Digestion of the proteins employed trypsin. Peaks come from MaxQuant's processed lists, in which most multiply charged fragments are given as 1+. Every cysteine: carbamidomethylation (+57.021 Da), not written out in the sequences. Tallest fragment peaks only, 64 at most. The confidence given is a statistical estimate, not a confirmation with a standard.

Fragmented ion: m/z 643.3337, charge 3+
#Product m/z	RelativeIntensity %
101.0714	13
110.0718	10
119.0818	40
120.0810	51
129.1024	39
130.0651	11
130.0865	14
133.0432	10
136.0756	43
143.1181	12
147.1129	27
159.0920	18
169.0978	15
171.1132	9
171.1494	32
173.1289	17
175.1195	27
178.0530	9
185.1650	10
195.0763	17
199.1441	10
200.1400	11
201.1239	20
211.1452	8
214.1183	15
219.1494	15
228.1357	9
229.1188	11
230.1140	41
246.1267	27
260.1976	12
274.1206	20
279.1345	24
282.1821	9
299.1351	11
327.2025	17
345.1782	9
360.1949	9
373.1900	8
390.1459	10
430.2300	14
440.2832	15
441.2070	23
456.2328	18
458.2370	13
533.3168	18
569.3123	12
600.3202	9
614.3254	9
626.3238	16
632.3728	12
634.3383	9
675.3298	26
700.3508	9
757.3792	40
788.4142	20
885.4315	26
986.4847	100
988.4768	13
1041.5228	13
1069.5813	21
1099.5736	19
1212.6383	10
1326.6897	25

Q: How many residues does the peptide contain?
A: It has 17 residues.

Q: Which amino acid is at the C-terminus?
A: Arginine (R).

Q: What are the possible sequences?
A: TQCIVNLITQGMLHSGR
Chance of being right: 0.99

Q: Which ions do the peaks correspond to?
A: 986.4847 is y(9), 230.1140 is b(2), 757.3792 is y(7), 175.1195 is y(1), 885.4315 is y(8), 1326.6897 is y(12), 1099.5736 is y(10), 456.2328 is y(4), 327.2025 is int(IVN), 101.0714 is immonium Q, 569.3123 is y(5), 1212.6383 is y(11), 110.0718 is immonium H, 390.1459 is b(3), 133.0432 is immonium C(cam), 700.3508 is y(6), 373.1900 is int(CIV)

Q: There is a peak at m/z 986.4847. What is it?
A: The signal at m/z 986.4847 corresponds to y(9), namely the last 9 residues (TQGMLHSGR), charge 1+.

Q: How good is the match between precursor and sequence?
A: The calculated value is m/z 643.3329, and the resulting error is +1.3 ppm.

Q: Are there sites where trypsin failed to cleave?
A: No, none.